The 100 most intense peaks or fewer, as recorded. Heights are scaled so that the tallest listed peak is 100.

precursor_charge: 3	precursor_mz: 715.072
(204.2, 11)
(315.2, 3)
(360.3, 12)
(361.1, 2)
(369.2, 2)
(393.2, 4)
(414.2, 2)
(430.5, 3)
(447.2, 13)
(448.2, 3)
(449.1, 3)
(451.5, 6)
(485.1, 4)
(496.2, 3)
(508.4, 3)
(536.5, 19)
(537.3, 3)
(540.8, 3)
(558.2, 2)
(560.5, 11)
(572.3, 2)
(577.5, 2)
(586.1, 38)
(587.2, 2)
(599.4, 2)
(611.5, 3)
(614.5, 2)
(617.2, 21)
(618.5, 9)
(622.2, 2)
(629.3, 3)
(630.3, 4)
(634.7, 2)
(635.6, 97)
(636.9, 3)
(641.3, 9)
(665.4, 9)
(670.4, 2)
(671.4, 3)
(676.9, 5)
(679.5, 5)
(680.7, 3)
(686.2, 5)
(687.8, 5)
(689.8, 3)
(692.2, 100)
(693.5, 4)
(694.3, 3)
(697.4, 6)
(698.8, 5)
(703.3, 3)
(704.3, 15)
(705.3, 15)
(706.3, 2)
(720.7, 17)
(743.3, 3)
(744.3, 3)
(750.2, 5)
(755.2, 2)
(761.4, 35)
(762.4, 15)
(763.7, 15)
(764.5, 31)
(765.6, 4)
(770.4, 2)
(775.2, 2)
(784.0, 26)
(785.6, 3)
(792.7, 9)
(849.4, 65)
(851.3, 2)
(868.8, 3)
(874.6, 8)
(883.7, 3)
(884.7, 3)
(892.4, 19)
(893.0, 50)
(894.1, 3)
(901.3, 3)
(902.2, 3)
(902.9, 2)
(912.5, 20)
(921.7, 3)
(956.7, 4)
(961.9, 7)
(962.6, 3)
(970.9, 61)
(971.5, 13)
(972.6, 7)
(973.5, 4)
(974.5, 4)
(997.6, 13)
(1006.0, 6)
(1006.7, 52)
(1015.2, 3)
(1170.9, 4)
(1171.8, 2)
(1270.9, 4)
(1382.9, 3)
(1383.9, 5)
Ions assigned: 204.2 (y2 +AN), 360.3 (y4 +GV), 447.2 (y5 +S), 560.5 (y6 +L), 617.2 (y7 +G), 704.3 (y8 +S), 761.4 (y9 +G), 874.6 (y10 +L), 393.2 (b1 +[+229.1629]-Y), 536.5 (b9^2), 586.1 (b10^2 +V), 635.6 (b11^2 +V), 692.2 (b12^2 +L), 720.7 (b13^2 +G), 763.7 (b14^2 +S), 792.7 (b15^2 +G), 849.4 (b16^2 +L), 892.4 (b17^2 +S), 970.9 (b19^2 +GV), 361.1 (y4 13C), 448.2 (y5 13C), 762.4 (y9 13C)
Best match: [+229.1629]-YSGPAPVLGVVLGSGLSGVAN
Conf.: 99%
Mods: a TMT 6/10/11-plex tag on the N-terminus | Calculated mass: 2142.1888 Da | Share of listed intensity explained: 56% | Bond coverage: 11 of 20 | Observed mass: 2142.194 Da | Termini: one end was not made by the enzyme | Residues the ladder does not order: S2-G9, G18-V19, A20-N21

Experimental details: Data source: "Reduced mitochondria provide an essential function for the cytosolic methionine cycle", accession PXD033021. Sample source (organism): Paratrimastix pyriformis. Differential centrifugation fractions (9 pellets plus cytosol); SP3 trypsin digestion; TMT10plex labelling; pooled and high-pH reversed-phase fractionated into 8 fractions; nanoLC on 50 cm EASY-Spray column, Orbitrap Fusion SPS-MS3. Sample details: material: cells; tmt channels: differential centrifugation subcellular fractions (LOPIT). Proteolysis was carried out with trypsin. MS/MS on Orbitrap Fusion, fragmentation by CID. The fragment scans are low resolution (about ±0.5 m/z).